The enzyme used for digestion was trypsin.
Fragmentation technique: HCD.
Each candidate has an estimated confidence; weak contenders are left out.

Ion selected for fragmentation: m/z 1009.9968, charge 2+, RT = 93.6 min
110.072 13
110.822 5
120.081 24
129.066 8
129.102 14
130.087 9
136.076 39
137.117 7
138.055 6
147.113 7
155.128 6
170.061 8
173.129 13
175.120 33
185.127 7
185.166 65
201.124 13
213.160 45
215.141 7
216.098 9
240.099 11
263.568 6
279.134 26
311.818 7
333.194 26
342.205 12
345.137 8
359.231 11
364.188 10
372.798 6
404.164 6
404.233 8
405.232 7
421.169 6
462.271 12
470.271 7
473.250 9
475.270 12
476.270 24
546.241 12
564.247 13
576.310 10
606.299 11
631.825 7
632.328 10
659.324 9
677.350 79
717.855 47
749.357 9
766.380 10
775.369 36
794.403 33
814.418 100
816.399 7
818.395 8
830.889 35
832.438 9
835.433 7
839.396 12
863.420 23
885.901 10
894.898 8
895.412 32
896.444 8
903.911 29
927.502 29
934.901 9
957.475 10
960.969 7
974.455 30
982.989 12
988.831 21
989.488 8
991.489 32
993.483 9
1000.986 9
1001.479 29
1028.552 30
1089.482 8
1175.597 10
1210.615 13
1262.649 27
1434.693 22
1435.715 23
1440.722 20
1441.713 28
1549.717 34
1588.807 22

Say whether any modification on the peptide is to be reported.
Yes. The peptide carries the following: deamidation on N5.

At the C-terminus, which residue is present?
Residue: arginine (R).

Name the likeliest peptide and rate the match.
1) VIEQN[Deamidated]GDSFTIHTNSSLR, very high

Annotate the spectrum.
110.072 (imm. H), 120.081 (imm. F), 173.129 (internal SL-CO), 175.120 (y1), 185.166 (a2), 201.124 (internal SL), 213.160 (b2), 215.141 (internal TI), 216.098 (internal TN), 342.205 (b3), 462.271 (y4), 576.310 (y5), 631.825 (y11++), 632.328 (y11++ 13C), 677.350 (y6), 717.855 (y13++), 775.369 (y14++), 814.418 (y7), 830.889 (y15-NH3++), 839.396 (y15++), 894.898 (y16-H2O++), 895.412 (y16-NH3++), 903.911 (y16++), 927.502 (y8), 1000.986 (prec-H2O++), 1001.479 (prec-NH3++), 1028.552 (y9), 1175.597 (y10), 1262.649 (y11), 1434.693 (y13), 1549.717 (y14)

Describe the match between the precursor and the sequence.
Compared with the calculated m/z (1009.9925), the error amounts to +4.2 ppm.

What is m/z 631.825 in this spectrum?
The m/z 631.825 peak is y11++, meaning the last 11 residues (SFTIHTNSSLR), charge 2+.

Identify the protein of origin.
Retinoid-binding protein 7 (RBP7, Q96R05), residues 42 to 59.

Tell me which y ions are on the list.
y1, y4, y5, y6, y7, y8, y9, y10, y11, y13, y14, y15 and y16.